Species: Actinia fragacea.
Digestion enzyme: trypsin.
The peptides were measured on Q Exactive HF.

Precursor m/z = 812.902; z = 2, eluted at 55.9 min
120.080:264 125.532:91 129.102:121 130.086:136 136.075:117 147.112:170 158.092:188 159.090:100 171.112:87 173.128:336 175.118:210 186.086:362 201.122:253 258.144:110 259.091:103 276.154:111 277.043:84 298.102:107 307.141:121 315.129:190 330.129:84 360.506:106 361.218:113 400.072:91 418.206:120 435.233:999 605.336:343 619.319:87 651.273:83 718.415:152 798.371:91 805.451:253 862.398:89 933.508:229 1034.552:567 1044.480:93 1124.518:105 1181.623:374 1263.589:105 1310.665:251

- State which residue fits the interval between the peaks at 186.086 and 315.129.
  Subtraction gives 129.043, which matches the residue mass of glutamate (E) (129.043).

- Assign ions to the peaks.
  [(175.118, "y1"), (435.233, "y3"), (605.336, "y5"), (718.415, "y6"), (805.451, "y7"), (933.508, "y8"), (1034.552, "y9"), (1181.623, "y10"), (1310.665, "y11"), (186.086, "b2"), (315.129, "b3"), (418.206, "y3-17"), (298.102, "b3-17"), (158.092, "a2"), (171.112, "int. LG"), (173.128, "int. SL-28"), (201.122, "int. SL"), (258.144, "int. SLG"), (259.091, "int. EE"), (330.129, "int. AEE"), (120.080, "imm(F)"), (136.075, "imm(Y)")]

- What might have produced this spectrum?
  NAEEFTQSLGIPYR (almost certain)

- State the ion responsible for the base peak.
  m/z: 435.233 | Ion: y3 | Description: the last 3 residues (PYR), charge 1+

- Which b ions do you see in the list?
  b2 and b3.

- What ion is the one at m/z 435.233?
  m/z 435.233 is y3: the last 3 residues (PYR), charge 1+.

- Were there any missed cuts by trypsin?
  Zero.